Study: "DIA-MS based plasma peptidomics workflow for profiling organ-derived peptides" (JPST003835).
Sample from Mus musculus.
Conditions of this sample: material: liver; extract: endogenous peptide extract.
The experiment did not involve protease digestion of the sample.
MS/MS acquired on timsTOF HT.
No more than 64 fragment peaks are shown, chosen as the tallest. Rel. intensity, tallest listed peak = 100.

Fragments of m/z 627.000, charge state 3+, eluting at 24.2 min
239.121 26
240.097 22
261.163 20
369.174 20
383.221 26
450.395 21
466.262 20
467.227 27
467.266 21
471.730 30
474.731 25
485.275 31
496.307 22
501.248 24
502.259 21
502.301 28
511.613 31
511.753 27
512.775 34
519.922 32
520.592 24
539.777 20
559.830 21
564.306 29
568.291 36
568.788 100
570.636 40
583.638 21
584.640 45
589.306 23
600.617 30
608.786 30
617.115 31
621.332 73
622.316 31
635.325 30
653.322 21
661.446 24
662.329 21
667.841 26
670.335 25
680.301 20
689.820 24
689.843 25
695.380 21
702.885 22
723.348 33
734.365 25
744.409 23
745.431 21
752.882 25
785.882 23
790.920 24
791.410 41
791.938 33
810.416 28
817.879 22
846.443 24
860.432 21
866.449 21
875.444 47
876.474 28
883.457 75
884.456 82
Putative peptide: IGQQLAHQMQLEGGKQL, probability 90%
Molecular formula: C80H135N25O25S
Calculated monoisotopic mass: 1877.9782 Da
Explained intensity: 21%
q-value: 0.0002
Protein match: Ribosome biogenesis protein SLX9 homolog (Slx9, P58468)
Protein positions: 203-219
Taxon: Mus musculus
Residues whose order the peaks leave open: G2-Q3, Q4-Q8, M9-Q10, L11-E12, G13-K15, Q16-L17
Fragment assignments:
485.28 y5-NH3
501.25 int(QMQL)
502.30 y5
568.29 b10²⁺
589.31 y16³⁺
621.33 parent-NH3³⁺
790.92 y14²⁺
810.42 b15²⁺
846.44 y15-NH3²⁺
876.47 b8
883.46 y16²⁺